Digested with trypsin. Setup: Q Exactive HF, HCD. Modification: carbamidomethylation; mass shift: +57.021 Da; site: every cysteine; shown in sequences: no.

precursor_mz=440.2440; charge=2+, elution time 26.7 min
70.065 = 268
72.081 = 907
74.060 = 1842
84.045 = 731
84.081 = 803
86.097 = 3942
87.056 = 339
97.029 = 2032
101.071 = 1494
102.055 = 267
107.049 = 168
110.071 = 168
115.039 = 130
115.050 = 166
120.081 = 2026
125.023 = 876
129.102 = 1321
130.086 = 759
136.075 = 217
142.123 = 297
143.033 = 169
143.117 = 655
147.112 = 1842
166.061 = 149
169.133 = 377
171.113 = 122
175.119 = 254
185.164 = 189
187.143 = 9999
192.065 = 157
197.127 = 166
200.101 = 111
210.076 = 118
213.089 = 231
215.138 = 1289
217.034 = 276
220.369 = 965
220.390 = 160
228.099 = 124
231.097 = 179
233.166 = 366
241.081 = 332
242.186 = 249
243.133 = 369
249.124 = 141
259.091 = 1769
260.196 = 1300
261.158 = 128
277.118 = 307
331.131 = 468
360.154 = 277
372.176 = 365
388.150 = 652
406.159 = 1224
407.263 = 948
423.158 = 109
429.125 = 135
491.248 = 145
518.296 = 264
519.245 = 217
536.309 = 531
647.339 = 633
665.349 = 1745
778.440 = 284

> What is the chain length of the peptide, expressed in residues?
Peptide length = 7 residues.

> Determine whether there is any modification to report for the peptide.
No.

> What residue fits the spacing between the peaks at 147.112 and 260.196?
The residue matching the gap of 113.084 is leucine or isoleucine (L/I), residue mass 113.084.

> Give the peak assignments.
- a1, 74.06
- immonium E-H2O, 84.05
- immonium K-NH3, 84.08
- immonium L/I, 86.10
- immonium E, 102.06
- immonium F, 120.08
- y1-H2O, 129.10
- y1-NH3, 130.09
- y1, 147.11
- a2, 187.14
- b2-H2O, 197.13
- b2, 215.14
- int(EE-CO), 231.10
- int(FL-CO), 233.17
- int(EE-H2O), 241.08
- y2-H2O, 242.19
- int(LE), 243.13
- int(EF-CO), 249.12
- int(EE), 259.09
- y2, 260.20
- int(FL), 261.16
- int(EF), 277.12
- int(LEE), 372.18
- int(EEF-H2O), 388.15
- int(EEF), 406.16
- y3, 407.26
- y4-H2O, 518.30
- int(LEEF), 519.25
- y4, 536.31
- y5-H2O, 647.34
- y5, 665.35
- y6, 778.44

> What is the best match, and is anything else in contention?
TLEEFLK (very strong, 99%)

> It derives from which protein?
Autophagy-related protein 7, putative (PF3D7_1126100, Q8IIA3), residues 155 to 161 (other genes whose proteins hold it: 1).

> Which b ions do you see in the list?
b2.